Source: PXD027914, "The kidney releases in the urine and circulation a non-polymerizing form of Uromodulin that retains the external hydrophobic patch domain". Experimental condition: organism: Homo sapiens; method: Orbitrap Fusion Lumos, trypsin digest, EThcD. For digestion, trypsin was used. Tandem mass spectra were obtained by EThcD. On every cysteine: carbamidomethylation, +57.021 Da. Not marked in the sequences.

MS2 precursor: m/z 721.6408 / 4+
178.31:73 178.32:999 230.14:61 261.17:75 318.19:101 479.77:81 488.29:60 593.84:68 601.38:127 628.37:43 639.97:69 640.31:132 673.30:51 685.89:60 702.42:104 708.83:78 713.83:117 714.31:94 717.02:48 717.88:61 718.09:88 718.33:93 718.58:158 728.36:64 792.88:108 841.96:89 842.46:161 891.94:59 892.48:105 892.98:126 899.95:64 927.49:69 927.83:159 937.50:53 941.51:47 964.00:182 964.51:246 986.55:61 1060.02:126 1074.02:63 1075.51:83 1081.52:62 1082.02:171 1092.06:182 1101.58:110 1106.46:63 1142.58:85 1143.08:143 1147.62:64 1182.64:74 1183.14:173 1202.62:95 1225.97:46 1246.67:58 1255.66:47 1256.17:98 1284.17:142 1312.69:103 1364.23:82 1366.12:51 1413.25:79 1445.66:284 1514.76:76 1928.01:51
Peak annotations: [(230.14, "z_2 +AR"), (479.77, "z_8^2"), (628.37, "z_11^2 +LIA"), (685.89, "z_12^2 +D"), (841.96, "z_15^2 +SPQ"), (892.48, "z_16^2 +T"), (1092.06, "z_19^2 +FHD"), (1142.58, "z_20^2 +T"), (1255.66, "z_22^2 +LL"), (1284.17, "z_23^2 +G"), (1312.69, "z_24^2 +G"), (927.49, "z_25^3 +R"), (261.17, "c_2 +SR"), (318.19, "c_3 +G"), (488.29, "c_5 +GL"), (601.38, "c_6 +L"), (702.42, "c_7 +T"), (986.55, "c_9 +FH"), (1101.58, "c_10 +D"), (1202.62, "c_11 +T"), (1514.76, "c_14 +SPQ"), (964.00, "c_18^2"), (1182.64, "c_22^2"), (1246.67, "c_23^2 +Q"), (842.46, "z_15^2 M+1"), (892.98, "z_16^2 M+1"), (927.83, "z_25^3 M+1"), (964.51, "c_18^2 M+1"), (1143.08, "z_20^2 M+1"), (1183.14, "c_22^2 M+1"), (1256.17, "z_22^2 M+1")]
Candidate: SRGGLLTFHDTSPQDLIARPLAQYAR
Chance of being right: 0.90
Other candidates: none in contention
Calculated monoisotopic mass: 2882.5151 Da
Share of listed intensity explained: 47%
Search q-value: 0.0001
Precursor neutral mass: 2882.534 Da